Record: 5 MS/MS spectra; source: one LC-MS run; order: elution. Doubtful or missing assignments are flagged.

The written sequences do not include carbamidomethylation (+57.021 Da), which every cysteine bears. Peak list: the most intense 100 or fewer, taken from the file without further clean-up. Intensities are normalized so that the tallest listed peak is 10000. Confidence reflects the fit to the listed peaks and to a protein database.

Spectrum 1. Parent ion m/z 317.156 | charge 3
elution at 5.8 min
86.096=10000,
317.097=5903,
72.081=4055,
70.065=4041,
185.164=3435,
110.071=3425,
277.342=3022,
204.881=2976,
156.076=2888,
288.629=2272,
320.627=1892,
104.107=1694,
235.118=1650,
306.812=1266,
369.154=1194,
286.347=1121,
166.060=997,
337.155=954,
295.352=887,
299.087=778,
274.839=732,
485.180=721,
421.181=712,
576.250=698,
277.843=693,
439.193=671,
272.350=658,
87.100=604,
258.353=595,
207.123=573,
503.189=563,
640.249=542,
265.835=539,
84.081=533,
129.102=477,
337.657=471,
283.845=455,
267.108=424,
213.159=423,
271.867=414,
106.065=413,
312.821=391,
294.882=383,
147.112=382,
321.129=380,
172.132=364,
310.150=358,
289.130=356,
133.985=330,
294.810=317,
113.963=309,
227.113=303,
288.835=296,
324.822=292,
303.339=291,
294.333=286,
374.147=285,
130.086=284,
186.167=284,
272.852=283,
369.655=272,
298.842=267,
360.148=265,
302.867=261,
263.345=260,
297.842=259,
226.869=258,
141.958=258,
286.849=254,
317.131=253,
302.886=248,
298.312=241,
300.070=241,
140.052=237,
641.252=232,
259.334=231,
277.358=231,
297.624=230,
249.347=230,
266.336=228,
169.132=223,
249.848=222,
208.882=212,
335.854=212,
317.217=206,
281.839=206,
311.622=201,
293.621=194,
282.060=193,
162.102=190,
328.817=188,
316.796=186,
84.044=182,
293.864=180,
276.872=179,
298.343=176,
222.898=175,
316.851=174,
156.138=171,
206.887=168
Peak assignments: y1 at 156.076 | y2 at 227.113 | y3 at 374.147 | y4 at 503.189 | y5 at 640.249 | y5 2+ at 320.627 | y6 2+ at 369.154 | b2 at 213.159 | y3-CH4SO at 310.150 | y4-CH4SO at 439.193 | y4-H2O at 485.180 | y5-CH4SO at 576.250 | y5-CH4SO 2+ at 288.629 | y6-CH4SO 2+ at 337.155 | a2 at 185.164 | internal PH-CO at 207.123 | internal PH at 235.118 | internal HQ[Deamidated] at 267.108 | Imm-P at 70.065 | Imm-V at 72.081 | Imm-L/I at 86.096 | Imm-H at 110.071 | Imm-L/I iso1 at 87.100 | a2 iso1 at 186.167 | y5-CH4SO 2+ iso1 at 289.130 | y5 2+ iso1 at 321.129 | y6-CH4SO 2+ iso1 at 337.657 | y6 2+ iso1 at 369.655 | y5 iso1 at 641.252
Assignment: LVPHQ[Deamidated]M[Oxidation]AH
Match confidence: 80%

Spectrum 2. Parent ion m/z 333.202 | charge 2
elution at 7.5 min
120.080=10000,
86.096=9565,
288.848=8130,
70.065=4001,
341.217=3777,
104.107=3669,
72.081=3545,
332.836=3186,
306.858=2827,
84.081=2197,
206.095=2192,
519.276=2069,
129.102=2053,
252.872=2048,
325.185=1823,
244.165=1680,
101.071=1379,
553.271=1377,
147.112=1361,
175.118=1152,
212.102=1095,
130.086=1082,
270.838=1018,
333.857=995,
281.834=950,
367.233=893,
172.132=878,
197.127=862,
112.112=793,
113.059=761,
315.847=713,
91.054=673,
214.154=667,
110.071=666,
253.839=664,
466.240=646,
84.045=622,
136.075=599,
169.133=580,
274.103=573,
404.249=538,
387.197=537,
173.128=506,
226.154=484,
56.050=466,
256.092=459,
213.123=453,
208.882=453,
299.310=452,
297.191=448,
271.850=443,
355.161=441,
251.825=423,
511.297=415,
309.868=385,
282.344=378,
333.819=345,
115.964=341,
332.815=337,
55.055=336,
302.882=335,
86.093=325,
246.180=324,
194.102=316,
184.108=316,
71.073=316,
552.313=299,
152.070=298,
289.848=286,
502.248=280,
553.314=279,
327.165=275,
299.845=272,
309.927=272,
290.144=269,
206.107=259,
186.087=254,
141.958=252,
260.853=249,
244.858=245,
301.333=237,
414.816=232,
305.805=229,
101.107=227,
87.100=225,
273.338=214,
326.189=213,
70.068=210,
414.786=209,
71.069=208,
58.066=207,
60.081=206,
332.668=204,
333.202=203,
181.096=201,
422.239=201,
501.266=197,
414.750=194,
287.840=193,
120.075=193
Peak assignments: none
Assignment: no peptide assigned

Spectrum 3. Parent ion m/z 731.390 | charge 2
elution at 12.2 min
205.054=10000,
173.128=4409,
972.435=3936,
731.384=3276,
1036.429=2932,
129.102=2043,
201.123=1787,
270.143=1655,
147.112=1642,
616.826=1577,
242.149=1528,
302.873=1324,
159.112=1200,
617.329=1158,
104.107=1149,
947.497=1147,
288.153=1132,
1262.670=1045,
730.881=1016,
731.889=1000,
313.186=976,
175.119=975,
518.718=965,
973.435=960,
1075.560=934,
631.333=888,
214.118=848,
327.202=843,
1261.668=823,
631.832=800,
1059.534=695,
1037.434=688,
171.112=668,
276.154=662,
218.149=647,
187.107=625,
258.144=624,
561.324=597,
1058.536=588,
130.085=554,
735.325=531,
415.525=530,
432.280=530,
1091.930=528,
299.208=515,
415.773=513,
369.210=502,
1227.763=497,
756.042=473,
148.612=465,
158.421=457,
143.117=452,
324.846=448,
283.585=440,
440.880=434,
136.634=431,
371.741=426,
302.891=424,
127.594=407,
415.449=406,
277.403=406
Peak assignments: y1 at 147.112 | y2 at 218.149 | y4 at 432.280 | y5 at 561.324 | y8 at 947.497 | y9 at 1075.560 | y11 at 1261.668 | y11 2+ at 631.333 | b2 at 201.123 | b3 at 288.153 | y1-H2O at 129.102 | y1-NH3 at 130.085 | y9-NH3 at 1058.536 | b3-H2O at 270.143 | b4-H2O at 369.210 | a2 at 173.128 | y11 2+ iso1 at 631.832 | y9-NH3 iso1 at 1059.534 | y11 iso1 at 1262.670
Assignment: SISVQQ[Deamidated]EKETIAK
Match confidence: 95%
Bonds covered: 8 of 12; Species: Mus musculus

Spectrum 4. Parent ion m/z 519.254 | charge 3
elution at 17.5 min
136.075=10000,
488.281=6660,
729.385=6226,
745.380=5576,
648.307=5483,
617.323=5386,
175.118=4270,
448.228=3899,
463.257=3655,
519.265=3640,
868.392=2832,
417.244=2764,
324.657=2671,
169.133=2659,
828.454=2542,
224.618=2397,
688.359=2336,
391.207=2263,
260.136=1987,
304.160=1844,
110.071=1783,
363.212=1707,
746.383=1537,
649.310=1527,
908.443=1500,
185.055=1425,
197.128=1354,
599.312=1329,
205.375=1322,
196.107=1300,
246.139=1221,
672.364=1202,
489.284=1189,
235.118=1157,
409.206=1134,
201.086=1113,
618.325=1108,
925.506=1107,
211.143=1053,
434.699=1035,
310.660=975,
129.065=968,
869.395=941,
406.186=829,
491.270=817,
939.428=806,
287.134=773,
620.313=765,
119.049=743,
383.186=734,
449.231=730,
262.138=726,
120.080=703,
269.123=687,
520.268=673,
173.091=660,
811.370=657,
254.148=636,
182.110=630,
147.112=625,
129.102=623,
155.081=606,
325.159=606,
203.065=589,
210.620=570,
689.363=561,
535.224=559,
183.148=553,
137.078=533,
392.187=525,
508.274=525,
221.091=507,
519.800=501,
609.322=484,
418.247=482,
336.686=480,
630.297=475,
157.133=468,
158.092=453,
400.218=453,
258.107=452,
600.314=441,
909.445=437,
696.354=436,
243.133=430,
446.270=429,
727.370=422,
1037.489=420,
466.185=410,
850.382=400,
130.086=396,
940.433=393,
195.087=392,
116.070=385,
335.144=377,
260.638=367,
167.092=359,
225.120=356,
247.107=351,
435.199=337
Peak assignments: y1 at 175.118 | y2 at 304.160 | y3 at 417.244 | y4 at 488.281 | y5 at 617.323 | y6 at 688.359 | y7 at 745.380 | y8 at 908.443 | y9 at 1037.489 | b2 at 197.128 | b3 at 254.148 | b4 at 391.207 | b4 2+ at 196.107 | b5 at 448.228 | b5 2+ at 224.618 | b6 2+ at 260.136 | b7 at 648.307 | b7 2+ at 324.657 | b8 at 811.370 | b8 2+ at 406.186 | b9 at 868.392 | b9 2+ at 434.699 | b10 at 939.428 | y1-NH3 at 158.092 | y2-NH3 at 287.134 | y3-NH3 at 400.218 | y5-H2O at 599.312 | y7-H2O at 727.370 | b7-H2O at 630.297 | b9-H2O at 850.382 | a2 at 169.133 | a4 at 363.212 | a7 at 620.313 | internal GA at 129.065 | internal GH-CO at 167.092 | internal AE-CO at 173.091 | internal GH at 195.087 | internal AE at 201.086 | internal YG at 221.091 | internal LE at 243.133 | internal GAE at 258.107 | Imm-H at 110.071 | Imm-Y at 136.075 | Imm-Y iso1 at 137.078 | b5 2+ iso1 at 225.120 | b6 2+ iso1 at 260.638 | b7 2+ iso1 at 325.159 | y3 iso1 at 418.247 | b9 2+ iso1 at 435.199 | b5 iso1 at 449.231 | y4 iso1 at 489.284 | y5-H2O iso1 at 600.314 | y5 iso1 at 618.325 | b7 iso1 at 649.310 | y6 iso1 at 689.363 | y7 iso1 at 746.383 | b9 iso1 at 869.395 | y8 iso1 at 909.445 | b10 iso1 at 940.433
Assignment: [Delta:H(2)C(2)]-IGGHGAEYGAEALER
Match confidence: 85%
Bonds covered: 13 of 14

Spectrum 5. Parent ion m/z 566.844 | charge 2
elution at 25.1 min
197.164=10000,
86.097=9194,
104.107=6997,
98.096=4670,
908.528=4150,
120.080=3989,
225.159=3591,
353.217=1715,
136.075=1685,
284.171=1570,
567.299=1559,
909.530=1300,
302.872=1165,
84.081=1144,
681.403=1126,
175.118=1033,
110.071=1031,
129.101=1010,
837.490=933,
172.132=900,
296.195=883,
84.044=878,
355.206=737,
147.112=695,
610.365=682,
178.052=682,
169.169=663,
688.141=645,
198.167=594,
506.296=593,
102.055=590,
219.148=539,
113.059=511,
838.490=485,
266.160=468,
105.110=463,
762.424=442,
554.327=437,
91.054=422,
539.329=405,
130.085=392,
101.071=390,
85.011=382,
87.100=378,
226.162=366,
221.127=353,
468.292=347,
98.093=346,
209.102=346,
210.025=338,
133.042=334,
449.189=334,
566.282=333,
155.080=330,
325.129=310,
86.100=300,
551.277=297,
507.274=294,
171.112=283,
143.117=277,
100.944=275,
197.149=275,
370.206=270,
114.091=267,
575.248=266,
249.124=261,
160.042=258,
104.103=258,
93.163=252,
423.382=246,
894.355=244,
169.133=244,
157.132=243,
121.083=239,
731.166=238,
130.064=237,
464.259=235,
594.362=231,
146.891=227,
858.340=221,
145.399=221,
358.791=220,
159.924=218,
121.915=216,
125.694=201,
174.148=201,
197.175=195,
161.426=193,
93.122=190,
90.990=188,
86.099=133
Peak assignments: y1 at 147.112 | y2 at 284.171 | y3 at 355.206 | y4 at 468.292 | y5 at 539.329 | y6 at 610.365 | y7 at 681.403 | y9 at 837.490 | y10 at 908.528 | b2 at 225.159 | b3 at 296.195 | b4 at 353.217 | b7 at 594.362 | y1-H2O at 129.101 | y1-NH3 at 130.085 | y2-H2O at 266.160 | a1 at 98.096 | a2 at 197.164 | internal VA-CO at 143.117 | internal VA at 171.112 | internal AH at 209.102 | Imm-K-NH3 at 84.081 | Imm-L/I at 86.097 | Imm-H at 110.071 | Imm-L/I iso1 at 87.100 | a2 iso1 at 198.167 | b2 iso1 at 226.162 | y9 iso1 at 838.490 | y10 iso1 at 909.530
Assignment: [Delta:H(2)C(2)]-VVAGVAAALAHK
Match confidence: 80%

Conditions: Sample organism: Mus musculus. Proteins were digested with trypsin. Fragment spectra were generated by HCD and measured on Q Exactive.